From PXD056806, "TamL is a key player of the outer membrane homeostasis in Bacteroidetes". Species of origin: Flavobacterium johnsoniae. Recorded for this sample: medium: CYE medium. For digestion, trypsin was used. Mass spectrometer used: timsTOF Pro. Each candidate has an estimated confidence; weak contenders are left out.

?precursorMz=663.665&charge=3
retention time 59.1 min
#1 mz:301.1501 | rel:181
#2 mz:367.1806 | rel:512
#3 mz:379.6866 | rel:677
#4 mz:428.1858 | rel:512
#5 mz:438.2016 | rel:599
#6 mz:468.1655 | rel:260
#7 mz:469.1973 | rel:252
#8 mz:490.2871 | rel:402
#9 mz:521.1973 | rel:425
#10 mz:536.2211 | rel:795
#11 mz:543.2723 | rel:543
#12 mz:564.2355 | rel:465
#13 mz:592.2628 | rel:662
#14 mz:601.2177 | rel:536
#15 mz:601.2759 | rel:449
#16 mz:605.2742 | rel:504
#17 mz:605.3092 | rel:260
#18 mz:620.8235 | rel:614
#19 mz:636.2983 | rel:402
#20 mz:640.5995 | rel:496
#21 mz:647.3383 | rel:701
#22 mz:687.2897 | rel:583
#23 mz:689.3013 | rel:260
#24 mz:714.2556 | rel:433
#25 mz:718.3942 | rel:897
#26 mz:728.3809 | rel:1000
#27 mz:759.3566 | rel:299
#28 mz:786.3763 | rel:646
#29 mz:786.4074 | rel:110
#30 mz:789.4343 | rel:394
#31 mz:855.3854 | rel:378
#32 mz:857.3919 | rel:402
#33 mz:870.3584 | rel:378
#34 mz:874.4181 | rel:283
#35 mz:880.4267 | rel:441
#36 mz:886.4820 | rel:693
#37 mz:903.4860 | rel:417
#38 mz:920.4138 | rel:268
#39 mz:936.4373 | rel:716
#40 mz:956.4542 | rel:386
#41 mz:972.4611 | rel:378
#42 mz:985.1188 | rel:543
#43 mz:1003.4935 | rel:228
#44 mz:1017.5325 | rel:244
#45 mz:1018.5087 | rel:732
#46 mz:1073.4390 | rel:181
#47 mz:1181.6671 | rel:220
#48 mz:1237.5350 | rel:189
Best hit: NKAEDEVSVNNAIDEITK - 0.90
Modified residues: none
Cleavages seen: 8 of 17
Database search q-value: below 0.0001
Species: Flavobacterium johnsoniae
Neutral mass: 1987.973 Da
Assignments: 301.1501 = SVN internal; 490.2871 = y4; 592.2628 = b11-NH3²⁺; 605.3092 = y5; 636.2983 = b12²⁺; 687.2897 = b6; 718.3942 = y6; 786.3763 = b7; 789.4343 = y7; 855.3854 = b8-H2O; 903.4860 = y8; 972.4611 = b9; 1017.5325 = y9